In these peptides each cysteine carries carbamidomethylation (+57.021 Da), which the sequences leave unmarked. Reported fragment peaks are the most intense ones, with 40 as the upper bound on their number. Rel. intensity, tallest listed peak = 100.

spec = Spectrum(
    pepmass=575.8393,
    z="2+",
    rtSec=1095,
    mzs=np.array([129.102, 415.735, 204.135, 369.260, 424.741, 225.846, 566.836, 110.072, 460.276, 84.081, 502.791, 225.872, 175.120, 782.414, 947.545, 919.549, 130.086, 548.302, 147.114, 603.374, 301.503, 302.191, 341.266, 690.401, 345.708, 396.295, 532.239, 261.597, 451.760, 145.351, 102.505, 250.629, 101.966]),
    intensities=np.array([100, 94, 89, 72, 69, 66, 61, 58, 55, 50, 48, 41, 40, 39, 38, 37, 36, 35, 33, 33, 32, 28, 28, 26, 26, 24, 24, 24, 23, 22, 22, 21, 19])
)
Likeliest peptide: RVLPHSTGVGK
ID confidence: 99%
PTMs: none; Chemical formula: C50H87N17O14; Mass error: +1.9 ppm; Share of listed intensity explained: 71%; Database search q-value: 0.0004; Protein's organism: Streptomyces peucetius; Precursor neutral mass: 1149.664 Da
Identified fragments: 84.08 = imm K-NH3; 110.07 = imm H; 129.10 = y1-H2O; 130.09 = y1-NH3; 147.11 = y1; 204.14 = y2; 302.19 = b5²⁺; 341.27 = a3; 345.71 = b6²⁺; 369.26 = b3; 415.74 = b8-H2O²⁺; 424.74 = b8²⁺; 502.79 = b10²⁺; 548.30 = y6; 566.84 = p-H2O²⁺; 603.37 = b5; 690.40 = b6; 782.41 = y8; 919.55 = a9; 947.55 = b9

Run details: Derived from Streptomyces peucetius subsp. caesius. The protease used was trypsin. Instrument: Q Exactive HF; fragmentation: HCD.